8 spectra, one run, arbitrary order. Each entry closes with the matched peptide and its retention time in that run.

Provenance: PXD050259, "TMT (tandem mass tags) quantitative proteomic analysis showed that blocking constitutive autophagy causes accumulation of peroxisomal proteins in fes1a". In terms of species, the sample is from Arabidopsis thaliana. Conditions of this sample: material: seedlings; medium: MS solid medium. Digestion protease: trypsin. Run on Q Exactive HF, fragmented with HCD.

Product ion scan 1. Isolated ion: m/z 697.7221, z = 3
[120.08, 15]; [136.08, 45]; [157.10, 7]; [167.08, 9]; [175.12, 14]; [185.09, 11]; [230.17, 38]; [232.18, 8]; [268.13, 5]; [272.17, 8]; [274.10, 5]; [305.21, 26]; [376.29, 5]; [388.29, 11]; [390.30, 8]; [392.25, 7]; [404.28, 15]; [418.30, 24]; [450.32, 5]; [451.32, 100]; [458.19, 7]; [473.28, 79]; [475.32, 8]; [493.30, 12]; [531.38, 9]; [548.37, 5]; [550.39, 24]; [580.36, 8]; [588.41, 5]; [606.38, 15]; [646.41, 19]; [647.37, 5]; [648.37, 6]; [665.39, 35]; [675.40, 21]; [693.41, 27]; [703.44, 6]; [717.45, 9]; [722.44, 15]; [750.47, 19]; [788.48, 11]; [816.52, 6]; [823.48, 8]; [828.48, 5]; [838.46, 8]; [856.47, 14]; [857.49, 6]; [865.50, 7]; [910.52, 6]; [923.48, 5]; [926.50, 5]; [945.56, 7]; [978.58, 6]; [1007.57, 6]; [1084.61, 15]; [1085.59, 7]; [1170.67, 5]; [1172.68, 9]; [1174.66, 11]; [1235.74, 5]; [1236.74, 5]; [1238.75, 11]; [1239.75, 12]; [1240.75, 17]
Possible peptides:
  [TMTpro]-STLSYLDPSTGDVK[TMTpro], probability 0.99
Peak annotations:
y1 451.32
y2 550.39
y4 722.44
y5 823.48
y6 910.52
y7 1007.57
b1 392.25
b2 493.30
b3 606.38
b4 693.41
b5 856.47
b4-H2O 675.40
b5-H2O 838.46
a5 828.48
internal TGD 274.10
internal PSTGD 458.19
imm(Y) 136.08
intact tag 305.21
RT: 66.1 min

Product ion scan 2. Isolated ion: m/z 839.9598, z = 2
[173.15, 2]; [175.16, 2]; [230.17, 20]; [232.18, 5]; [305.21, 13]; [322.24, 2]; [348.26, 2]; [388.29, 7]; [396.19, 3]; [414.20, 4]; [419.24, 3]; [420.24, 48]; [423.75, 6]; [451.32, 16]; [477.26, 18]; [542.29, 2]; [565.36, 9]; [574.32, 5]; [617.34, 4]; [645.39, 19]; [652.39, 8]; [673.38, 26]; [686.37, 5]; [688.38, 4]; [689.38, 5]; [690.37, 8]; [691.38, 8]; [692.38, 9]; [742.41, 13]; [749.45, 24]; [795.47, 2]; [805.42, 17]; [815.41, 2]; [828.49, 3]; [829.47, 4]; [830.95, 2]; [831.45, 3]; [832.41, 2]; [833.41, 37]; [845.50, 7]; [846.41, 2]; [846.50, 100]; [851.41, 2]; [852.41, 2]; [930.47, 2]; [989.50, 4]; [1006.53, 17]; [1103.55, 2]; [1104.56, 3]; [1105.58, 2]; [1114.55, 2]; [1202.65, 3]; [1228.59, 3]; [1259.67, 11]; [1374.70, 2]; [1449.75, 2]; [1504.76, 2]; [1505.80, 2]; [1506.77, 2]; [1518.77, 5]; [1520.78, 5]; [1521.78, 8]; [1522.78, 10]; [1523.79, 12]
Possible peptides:
  [TMTpro]-DGPVC[Carbamidomethyl]PPSNK[TMTpro], probability 0.99
Peak annotations:
y1 451.32
y2 565.36
y3 652.39
y4 749.45
y5 846.50
y5²⁺ 423.75
y6 1006.53
y8 1202.65
y9 1259.67
b1 420.24
b2 477.26
b3 574.32
b4 673.38
b5 833.41
b6 930.47
b8 1114.55
b9 1228.59
y5-H2O 828.49
y5-NH3 829.47
y6-NH3 989.50
b5-H2O 815.41
a4 645.39
a5 805.42
prec-H2O²⁺ 830.95
prec-NH3²⁺ 831.45
internal PPSN 396.19
intact tag 305.21
RT: 33.4 min

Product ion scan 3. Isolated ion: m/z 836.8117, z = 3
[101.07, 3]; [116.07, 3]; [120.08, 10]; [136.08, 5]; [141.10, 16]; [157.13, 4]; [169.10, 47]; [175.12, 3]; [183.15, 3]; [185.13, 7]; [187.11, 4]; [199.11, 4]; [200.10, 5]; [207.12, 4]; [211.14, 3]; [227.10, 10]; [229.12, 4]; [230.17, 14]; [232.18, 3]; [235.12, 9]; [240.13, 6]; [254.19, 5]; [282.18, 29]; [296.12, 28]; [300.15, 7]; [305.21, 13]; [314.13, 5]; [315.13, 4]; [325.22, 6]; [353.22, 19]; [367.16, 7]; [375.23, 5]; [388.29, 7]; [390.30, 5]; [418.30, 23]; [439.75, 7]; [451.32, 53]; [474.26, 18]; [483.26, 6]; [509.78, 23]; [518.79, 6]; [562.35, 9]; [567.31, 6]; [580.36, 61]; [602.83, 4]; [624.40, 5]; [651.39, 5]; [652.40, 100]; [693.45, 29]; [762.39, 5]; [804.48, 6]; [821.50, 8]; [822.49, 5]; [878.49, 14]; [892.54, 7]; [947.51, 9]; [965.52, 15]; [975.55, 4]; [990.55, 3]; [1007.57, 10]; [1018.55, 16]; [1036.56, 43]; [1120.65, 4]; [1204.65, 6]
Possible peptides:
  [TMTpro]-LYAPESAPALALN[Deamidated]AQIEK[TMTpro], probability 0.98
Peak annotations:
y1 451.32
y2 580.36
y3 693.45
y4 821.50
y5 892.54
y6 1007.57
y7 1120.65
b1 418.30
b3 652.40
b5 878.49
b6 965.52
b7 1036.56
b9 1204.65
y2-H2O 562.35
y4-NH3 804.48
y6-NH3 990.55
b6-H2O 947.51
b7-H2O 1018.55
a1 390.30
a3 624.40
internal AP-CO 141.10
internal AL-CO 157.13
internal AP 169.10
internal AL 185.13
internal PE-CO 199.11
internal AQ 200.10
internal PE 227.10
internal LN[Deamidated] 229.12
internal APA 240.13
internal PAL 282.18
internal PES-H2O 296.12
internal ALN[Deamidated] 300.15
internal PES 314.13
internal N[Deamidated]AQ 315.13
internal APAL 353.22
imm(Q) 101.07
imm(Y) 136.08
intact tag 305.21
RT: 76.2 min

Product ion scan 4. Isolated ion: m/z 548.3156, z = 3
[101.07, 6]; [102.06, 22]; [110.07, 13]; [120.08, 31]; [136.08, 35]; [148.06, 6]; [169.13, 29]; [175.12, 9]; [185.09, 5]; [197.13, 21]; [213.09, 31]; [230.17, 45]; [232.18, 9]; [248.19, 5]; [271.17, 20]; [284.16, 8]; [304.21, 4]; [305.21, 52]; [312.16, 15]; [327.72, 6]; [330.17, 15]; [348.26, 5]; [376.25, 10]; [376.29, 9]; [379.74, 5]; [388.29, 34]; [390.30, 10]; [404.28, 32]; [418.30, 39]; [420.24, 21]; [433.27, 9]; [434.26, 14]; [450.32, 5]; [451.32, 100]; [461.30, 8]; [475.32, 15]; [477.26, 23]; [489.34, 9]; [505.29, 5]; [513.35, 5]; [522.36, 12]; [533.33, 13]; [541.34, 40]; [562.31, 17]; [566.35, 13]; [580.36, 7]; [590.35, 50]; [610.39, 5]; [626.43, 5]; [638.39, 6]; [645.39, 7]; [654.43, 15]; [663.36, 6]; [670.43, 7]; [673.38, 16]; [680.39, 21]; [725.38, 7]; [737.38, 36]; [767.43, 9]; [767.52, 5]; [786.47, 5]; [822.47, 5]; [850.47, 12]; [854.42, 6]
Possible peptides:
  [TMTpro]-LN[Deamidated]GM[Oxidation]LLNDK[TMTpro], probability 0.99
Peak annotations:
y1 451.32
y2 566.35
y3 680.39
b1 418.30
b2 533.33
b3 590.35
b4 737.38
b5 850.47
y3-NH3 663.36
b4-CH4SO 673.38
b5-CH4SO 786.47
a1 390.30
a5 822.47
intact tag 305.21
RT: 61.7 min

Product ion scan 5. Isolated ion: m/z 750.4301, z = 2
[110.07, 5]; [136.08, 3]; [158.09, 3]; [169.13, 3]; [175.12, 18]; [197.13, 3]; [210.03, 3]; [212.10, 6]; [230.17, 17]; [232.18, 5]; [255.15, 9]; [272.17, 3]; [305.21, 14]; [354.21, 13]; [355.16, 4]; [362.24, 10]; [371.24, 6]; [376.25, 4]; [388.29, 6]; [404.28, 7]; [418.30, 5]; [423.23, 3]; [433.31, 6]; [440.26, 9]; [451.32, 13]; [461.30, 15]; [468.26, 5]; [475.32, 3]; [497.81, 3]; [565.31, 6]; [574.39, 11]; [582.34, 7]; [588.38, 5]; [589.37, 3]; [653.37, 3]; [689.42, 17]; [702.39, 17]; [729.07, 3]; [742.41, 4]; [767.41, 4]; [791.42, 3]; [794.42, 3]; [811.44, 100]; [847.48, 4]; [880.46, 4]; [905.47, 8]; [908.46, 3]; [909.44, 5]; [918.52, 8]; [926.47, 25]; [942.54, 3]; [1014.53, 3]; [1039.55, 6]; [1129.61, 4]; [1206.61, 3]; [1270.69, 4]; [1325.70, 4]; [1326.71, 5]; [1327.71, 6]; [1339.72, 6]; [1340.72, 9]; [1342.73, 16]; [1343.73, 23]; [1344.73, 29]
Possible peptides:
  [TMTpro]-GVIN[Deamidated]GTAPNPVR, probability 0.99
Peak annotations:
y1 175.12
y3 371.24
y5 582.34
y6 653.37
y8 811.44
y9 926.47
y10 1039.55
b1 362.24
b2 461.30
b3 574.39
b4 689.42
b6 847.48
b7 918.52
b9 1129.61
y1-NH3 158.09
y3-NH3 354.21
y4-NH3 468.26
y5-NH3 565.31
y8-NH3 794.42
y9-H2O 908.46
y9-NH3 909.44
a2 433.31
internal PV-CO 169.13
internal PV 197.13
internal PN 212.10
intact tag 305.21
RT: 40.3 min

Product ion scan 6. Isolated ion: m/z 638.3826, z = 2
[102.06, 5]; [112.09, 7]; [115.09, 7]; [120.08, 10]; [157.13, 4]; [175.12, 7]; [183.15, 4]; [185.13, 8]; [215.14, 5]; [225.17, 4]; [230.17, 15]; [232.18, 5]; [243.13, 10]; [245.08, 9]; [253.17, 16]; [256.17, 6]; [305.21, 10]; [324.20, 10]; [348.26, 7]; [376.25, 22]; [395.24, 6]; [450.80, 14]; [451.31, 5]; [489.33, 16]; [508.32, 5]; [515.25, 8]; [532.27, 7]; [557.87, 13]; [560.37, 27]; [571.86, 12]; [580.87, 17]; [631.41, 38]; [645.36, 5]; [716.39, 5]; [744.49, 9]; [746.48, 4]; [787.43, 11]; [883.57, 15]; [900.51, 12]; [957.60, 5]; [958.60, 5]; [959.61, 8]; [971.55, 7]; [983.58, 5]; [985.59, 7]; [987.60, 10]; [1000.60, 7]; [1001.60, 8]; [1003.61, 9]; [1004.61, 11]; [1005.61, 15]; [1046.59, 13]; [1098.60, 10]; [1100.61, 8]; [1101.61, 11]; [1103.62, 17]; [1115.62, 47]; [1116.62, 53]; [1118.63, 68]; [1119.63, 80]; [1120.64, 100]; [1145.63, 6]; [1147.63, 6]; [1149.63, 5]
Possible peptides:
  [TMTpro]-ALAALRLED, probability 0.99
Peak annotations:
y4 532.27
y5 645.36
y6 716.39
y7 787.43
y8 900.51
b1 376.25
b2 489.33
b3 560.37
b4 631.41
b5 744.49
b6²⁺ 450.80
b8²⁺ 571.86
y2-H2O 245.08
y4-NH3 515.25
b6-NH3 883.57
a1 348.26
internal LAA 256.17
imm(E) 102.06
imm(R-NH3) 112.09
intact tag 305.21
RT: 70.2 min

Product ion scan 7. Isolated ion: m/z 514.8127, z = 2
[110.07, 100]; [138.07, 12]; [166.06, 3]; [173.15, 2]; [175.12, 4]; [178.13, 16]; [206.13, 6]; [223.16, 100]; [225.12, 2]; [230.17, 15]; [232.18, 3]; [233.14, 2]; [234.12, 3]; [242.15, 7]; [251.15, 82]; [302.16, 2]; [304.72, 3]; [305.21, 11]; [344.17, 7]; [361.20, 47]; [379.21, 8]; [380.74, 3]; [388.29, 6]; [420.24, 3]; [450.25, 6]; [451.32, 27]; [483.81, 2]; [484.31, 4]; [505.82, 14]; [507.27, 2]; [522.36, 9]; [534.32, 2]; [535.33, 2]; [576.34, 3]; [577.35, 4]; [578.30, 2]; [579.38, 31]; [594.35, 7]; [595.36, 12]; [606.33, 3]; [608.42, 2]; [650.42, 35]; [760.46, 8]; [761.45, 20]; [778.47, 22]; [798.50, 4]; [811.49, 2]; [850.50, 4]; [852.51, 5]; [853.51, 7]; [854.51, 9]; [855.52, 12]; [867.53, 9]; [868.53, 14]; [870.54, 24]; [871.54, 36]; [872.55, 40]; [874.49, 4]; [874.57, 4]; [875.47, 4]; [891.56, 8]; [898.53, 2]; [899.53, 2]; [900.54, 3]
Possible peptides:
  HLQAGAK[TMTpro], probability 0.99
Peak annotations:
y1 451.32
y2 522.36
y3 579.38
y4 650.42
y5 778.47
y6 891.56
b2 251.15
b3 379.21
b4 450.25
b5 507.27
y5-NH3 761.45
b2-H2O 233.14
b3-H2O 361.20
a2 223.16
internal LQ 242.15
imm(H) 110.07
intact tag 305.21
RT: 12.3 min

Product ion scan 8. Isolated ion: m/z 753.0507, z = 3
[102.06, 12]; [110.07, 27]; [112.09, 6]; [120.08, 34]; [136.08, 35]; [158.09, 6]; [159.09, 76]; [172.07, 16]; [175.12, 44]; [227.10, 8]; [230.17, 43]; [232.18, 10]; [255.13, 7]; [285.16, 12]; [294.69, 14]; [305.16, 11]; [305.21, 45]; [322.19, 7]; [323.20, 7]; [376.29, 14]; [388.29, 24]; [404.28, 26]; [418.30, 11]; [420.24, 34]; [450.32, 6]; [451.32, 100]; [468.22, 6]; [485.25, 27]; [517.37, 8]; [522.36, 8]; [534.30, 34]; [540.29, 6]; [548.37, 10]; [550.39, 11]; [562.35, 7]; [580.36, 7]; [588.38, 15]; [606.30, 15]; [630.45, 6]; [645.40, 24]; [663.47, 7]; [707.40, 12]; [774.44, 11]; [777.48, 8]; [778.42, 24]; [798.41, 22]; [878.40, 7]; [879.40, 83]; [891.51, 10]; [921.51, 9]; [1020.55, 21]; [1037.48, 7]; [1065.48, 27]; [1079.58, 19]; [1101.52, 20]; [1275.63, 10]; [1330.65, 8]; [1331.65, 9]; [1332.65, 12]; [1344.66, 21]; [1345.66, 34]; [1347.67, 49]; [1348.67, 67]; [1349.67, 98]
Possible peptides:
  [TMTpro]-N[Deamidated]GETGDWIGTFEGHK[TMTpro], probability 0.99
Peak annotations:
y1 451.32
y2 588.38
y2²⁺ 294.69
y3 645.40
y3²⁺ 323.20
y4 774.44
y5 921.51
y7 1079.58
y7²⁺ 540.29
b1 420.24
b3 606.30
b6 879.40
b7 1065.48
a7 1037.48
imm(E) 102.06
imm(H) 110.07
imm(F) 120.08
imm(W) 159.09
intact tag 305.21
RT: 72.3 min